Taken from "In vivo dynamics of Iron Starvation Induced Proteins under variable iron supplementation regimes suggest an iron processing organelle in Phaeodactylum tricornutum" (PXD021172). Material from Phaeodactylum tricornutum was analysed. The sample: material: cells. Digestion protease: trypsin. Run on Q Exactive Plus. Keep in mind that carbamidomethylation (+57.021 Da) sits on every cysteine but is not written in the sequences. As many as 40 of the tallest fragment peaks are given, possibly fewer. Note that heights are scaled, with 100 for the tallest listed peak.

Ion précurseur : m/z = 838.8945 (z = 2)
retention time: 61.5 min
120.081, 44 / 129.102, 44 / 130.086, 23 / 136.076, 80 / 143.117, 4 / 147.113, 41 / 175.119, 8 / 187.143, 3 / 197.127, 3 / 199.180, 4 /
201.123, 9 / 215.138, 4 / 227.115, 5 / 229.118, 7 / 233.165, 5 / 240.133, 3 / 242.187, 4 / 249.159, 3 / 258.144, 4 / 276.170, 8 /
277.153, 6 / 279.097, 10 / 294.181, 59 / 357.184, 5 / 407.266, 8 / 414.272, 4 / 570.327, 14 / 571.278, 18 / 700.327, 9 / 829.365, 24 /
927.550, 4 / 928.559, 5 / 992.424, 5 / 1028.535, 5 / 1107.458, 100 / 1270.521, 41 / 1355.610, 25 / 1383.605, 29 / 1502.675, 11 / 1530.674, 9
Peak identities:
120.081  immonium F
129.102  y1-H2O
130.086  y1-NH3
136.076  immonium Y
147.113  y1
276.170  y2-H2O
277.153  y2-NH3
279.097  int YD
294.181  y2
357.184  b3
407.266  y3
570.327  y4
571.278  b5
700.327  b6
829.365  b7
992.424  b8
1107.458  b9
1270.521  b10
1355.610  a11
1383.605  b11
1502.675  a12
1530.674  b12
Rank 1: (ac)-ASRVDEEYDYLFK
Match confidence: 0.99
Modified residues: acetylation on the N-terminus
Mass error: +0.9 ppm
Matched intensity: 88%
Bond coverage: 9 of 12
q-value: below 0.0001
Residues the ladder does not order: A1-R3, V4-D5